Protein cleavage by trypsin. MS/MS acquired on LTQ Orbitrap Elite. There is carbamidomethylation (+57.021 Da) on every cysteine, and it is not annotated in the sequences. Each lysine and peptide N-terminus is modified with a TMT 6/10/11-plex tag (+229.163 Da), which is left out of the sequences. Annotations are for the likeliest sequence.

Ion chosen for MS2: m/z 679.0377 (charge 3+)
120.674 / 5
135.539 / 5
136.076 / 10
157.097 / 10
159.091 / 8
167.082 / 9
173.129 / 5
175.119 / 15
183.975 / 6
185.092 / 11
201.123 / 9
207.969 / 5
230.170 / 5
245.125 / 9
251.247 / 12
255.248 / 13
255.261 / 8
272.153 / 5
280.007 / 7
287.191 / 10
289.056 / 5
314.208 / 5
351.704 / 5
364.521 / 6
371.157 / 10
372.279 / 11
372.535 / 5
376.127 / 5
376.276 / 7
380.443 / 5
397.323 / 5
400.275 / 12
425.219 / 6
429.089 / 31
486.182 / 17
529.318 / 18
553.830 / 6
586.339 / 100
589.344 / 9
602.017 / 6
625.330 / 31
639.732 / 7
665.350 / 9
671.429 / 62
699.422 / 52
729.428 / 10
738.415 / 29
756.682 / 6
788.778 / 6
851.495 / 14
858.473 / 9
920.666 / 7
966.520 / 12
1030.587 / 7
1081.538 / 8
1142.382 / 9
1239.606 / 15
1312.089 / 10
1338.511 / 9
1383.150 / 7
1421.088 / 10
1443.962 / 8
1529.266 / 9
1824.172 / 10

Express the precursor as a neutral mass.
(m/z − 1.00728) × 3 = 2034.091 Da.

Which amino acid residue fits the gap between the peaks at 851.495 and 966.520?
Subtraction gives 115.025, which matches the residue mass of aspartate (D) (115.027).

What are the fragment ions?
136.076 is immonium Y; 157.097 is int. PS-CO; 167.082 is int. PS-H2O; 173.129 is int. IS-CO; 175.119 is y1+; 185.092 is int. PS; 201.123 is int. IS; 230.170 is whole tag; 245.125 is y2-NH3+; 287.191 is b1+; 314.208 is int. LIS; 371.157 is int. PSAD; 372.279 is a2+; 400.275 is b2+; 425.219 is y3+; 486.182 is int. PSADD; 529.318 is b3+; 586.339 is b4+; 625.330 is y5+; 671.429 is a5+; 699.422 is b5+; 738.415 is y6+; 851.495 is y7+; 966.520 is y8+

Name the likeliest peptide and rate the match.
GIEGIPSADDLISIYSR
Certainty: almost certain
Also possible: -

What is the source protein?
Acyl-CoA dehydrogenase family member 11 (A0A3Q2DNG6), residues 274 to 290; the same sequence is also encoded elsewhere (other genes: 1).

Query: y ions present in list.
y1, y3, y5, y6, y7 and y8.

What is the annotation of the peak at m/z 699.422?
It is b5+ at m/z 699.422: the first 5 residues (GIEGI), charge 1+.

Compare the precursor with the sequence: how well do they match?
Referenced to the computed m/z of 679.0352, the error is +3.8 ppm.